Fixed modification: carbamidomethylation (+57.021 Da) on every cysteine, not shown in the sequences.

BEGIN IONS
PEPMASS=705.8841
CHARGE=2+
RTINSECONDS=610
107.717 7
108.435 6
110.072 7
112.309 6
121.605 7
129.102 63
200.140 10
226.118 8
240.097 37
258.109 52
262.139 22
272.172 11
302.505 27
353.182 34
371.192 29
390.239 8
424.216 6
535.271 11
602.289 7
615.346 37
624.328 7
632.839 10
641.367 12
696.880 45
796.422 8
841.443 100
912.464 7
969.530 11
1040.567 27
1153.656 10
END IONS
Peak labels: 129.102 -> y1-H2O, 200.140 -> int(AK), 226.118 -> int(PQ), 240.097 -> b2-H2O, 258.109 -> b2, 262.139 -> y2, 353.182 -> b3-H2O, 371.192 -> b3, 390.239 -> y3, 424.216 -> b4-H2O, 615.346 -> y5, 624.328 -> b11-NH3++, 632.839 -> b11++, 641.367 -> y11++, 696.880 -> p-H2O++, 796.422 -> b7, 841.443 -> y7, 969.530 -> y8, 1040.567 -> y9, 1153.656 -> y10
Suggested sequence: EQIAKPEPQKDK
Posterior probability: 99%
Chemical formula: C61H103N17O21
Precursor error: +1.6 ppm
Matched intensity: 85%
Cleavages seen: 9 of 11
Precursor neutral mass: 1409.754 Da
Stretches of unproven order: P6-E7, P8-Q9

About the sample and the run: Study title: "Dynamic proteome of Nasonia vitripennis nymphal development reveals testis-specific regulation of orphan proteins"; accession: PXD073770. Derived from Nasonia vitripennis. Protease used: trypsin. Instrument of acquisition: Q Exactive HF.